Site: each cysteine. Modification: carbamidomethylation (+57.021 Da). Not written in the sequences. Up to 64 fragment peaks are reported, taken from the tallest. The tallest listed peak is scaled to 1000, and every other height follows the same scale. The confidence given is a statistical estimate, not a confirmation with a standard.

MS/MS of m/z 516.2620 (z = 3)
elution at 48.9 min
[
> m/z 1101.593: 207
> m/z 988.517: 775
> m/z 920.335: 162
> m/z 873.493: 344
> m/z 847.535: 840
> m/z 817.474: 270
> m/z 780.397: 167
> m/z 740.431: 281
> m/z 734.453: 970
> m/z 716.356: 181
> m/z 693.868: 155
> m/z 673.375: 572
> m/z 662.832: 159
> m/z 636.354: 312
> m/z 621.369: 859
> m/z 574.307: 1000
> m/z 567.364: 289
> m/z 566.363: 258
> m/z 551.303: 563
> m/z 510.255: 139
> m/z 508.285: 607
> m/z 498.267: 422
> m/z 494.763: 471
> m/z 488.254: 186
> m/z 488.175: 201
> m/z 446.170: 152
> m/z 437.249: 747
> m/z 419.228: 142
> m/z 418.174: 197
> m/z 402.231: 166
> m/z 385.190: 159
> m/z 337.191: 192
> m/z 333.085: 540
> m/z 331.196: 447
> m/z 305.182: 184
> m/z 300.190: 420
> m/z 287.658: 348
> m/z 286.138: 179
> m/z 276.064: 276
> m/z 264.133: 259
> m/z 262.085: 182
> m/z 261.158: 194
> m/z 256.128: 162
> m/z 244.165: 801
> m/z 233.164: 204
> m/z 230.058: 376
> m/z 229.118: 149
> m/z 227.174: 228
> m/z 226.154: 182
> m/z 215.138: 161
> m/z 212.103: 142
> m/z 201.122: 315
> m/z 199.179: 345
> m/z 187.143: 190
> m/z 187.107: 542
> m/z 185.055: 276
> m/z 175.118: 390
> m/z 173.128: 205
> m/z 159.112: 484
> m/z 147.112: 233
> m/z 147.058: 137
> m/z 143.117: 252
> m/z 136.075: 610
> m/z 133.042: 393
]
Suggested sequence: CDGLIDSLVHYVR [confident, 99%]
Modified residues: only the fixed ones | Calculated mass: 1545.7610 Da | Precursor error: +2.1 ppm | Share of listed intensity explained: 41% | Bonds covered: 10 of 12 | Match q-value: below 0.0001 | Observed mass: 1545.764 Da | Order taken from the database: S7-L8, Y11-V12
Peak annotations:
y1: 175.118
y3: 437.249
y4: 574.307
y4 2+: 287.658
y5: 673.375
y5 2+: 337.191
y7: 873.493
y8: 988.517
y8 2+: 494.763
y9: 1101.593
y9 2+: 551.303
y11 2+: 636.354
y12 2+: 693.868
b2: 276.064
b3: 333.085
b4: 446.170
a1: 133.042
a4: 418.174
precursor-H2O 3+: 510.255
int DGL: 286.138
int SLV: 300.190
immonium Y: 136.075

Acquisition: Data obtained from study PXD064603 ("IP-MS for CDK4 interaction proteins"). Origin (species): Homo sapiens. Flag immunoprecipitation-mass spectrometry was used to find proteins that interact with CDK4, seeking deubiquitinases that control CDK4 stability. HEK-293T cells were transfected with Flag-tagged CDK4 or an empty Flag vector and the anti-Flag pull-downs were compared. Recorded for this sample: strain: HEK-293T; material: cells; genotype: Flag-CDK4 overexpression; treatment: anti-Flag immunoprecipitation; time: 48 h after transfection; extract: Flag M2-agarose pull-down, SDS-PAGE. The peptides result from digestion with trypsin. Fragmentation: HCD; instrument: Orbitrap Fusion Lumos.